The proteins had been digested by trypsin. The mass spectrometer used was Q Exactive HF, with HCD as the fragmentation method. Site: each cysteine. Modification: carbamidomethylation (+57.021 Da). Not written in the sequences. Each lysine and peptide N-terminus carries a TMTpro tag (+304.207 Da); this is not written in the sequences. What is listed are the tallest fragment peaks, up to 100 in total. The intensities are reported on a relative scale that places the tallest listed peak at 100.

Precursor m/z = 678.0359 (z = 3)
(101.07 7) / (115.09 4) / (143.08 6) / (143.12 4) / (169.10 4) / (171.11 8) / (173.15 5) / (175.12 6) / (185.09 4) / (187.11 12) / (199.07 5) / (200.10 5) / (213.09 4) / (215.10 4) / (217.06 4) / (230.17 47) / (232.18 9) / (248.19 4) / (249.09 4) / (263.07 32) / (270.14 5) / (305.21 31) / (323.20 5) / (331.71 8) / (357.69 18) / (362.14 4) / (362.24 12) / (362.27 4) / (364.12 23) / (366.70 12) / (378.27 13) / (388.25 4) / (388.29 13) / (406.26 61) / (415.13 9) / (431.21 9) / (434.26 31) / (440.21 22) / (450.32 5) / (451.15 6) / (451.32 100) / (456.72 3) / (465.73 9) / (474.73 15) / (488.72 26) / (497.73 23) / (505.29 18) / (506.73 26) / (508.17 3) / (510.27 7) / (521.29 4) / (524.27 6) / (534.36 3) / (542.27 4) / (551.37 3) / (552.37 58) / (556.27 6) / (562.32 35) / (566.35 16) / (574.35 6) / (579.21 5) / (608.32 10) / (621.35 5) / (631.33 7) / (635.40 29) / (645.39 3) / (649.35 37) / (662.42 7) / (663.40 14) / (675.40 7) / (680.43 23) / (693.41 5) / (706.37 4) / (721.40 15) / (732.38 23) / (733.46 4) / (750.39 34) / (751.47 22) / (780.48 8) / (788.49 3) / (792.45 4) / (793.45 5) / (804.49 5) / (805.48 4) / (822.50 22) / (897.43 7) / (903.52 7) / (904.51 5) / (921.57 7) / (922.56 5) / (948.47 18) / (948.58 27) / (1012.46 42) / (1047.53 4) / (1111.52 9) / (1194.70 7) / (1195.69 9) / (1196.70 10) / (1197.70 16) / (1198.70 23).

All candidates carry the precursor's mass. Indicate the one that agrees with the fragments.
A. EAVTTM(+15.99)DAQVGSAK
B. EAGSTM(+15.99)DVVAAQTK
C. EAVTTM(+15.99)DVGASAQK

Answer: B

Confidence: 0.99
Annotated peaks:
101.07 immonium Q
115.09 int AA-CO
143.08 int AA
143.12 int VA-CO
171.11 int VA
187.11 int DV-CO
200.10 int AQ
215.10 int DV
249.09 int TM(+15.99)
263.07 int M(+15.99)D
305.21 intact tag
331.71 y3-H2O 2+
362.14 int M(+15.99)DV
364.12 int TM(+15.99)D
406.26 a1
434.26 b1
451.15 int STM(+15.99)D
451.32 y1
505.29 b2
534.36 y2-H2O
552.37 y2
562.32 b3
621.35 a4
631.33 b4-H2O
649.35 b4
662.42 y3-H2O
663.40 y3-NH3
680.43 y3
732.38 b5-H2O
733.46 y4-H2O
750.39 b5
751.47 y4
804.49 y5-H2O
805.48 y5-NH3
822.50 y5
897.43 b6
921.57 y6
1012.46 b7
1047.53 b8-CH4SO
1111.52 b8